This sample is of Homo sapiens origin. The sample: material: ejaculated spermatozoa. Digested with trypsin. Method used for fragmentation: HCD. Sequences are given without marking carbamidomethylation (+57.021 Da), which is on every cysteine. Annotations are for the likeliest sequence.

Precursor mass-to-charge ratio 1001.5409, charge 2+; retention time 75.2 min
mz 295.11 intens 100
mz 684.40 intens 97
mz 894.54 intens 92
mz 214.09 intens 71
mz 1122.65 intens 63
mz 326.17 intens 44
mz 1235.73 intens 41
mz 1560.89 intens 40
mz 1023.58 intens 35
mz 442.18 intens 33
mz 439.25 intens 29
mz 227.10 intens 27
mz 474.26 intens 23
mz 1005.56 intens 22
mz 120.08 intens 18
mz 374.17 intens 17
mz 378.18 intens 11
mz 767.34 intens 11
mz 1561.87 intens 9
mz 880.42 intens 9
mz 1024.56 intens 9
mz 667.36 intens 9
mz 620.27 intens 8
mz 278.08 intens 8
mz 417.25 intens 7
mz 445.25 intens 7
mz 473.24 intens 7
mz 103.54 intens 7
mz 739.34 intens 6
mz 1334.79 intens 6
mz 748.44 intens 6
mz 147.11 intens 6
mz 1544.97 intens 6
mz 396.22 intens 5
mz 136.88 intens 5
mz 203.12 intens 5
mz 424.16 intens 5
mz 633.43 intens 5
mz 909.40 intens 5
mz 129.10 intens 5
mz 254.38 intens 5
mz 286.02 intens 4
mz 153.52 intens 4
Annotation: y1 +K 147.11, y4 +QAA 417.25, y5 +G 474.26, y7 +PI 684.40, y9 +PI 894.54, y10 +E 1023.58, y11 +V 1122.65, y12 +I 1235.73, y13 +V 1334.79, y15 +PE 1560.89, b2 +FM(+15.99) 295.11, b3 +F 442.18, b6 +PEV 767.34, b7 +I 880.42, y1-H2O 129.10, y9-NH3(2+) 439.25, y10-H2O 1005.56, b3-CH4SO 378.18, b3-H2O 424.16, a6 739.34, internal PE 227.10, internal PEV 326.17, internal FPE 374.17, internal PIGQ 396.22, internal FPEV 473.24, internal PEVIVE 667.36, Imm-F 120.08
Peptide: FM(+15.99)FPEVIVEPIPIGQAAK
Confidence: almost certain
Could also be: none close
Formula: C95H148N20O25S | Monoisotopic mass: 2001.0645 Da | Error: +1.4 ppm | Explained intensity: 82% | Cleavages seen: 11 of 17 | Neutral mass: 2001.067 Da | Order taken from the database: F1-M2, P4-E5, P10-I11, P12-I13, Q15-A17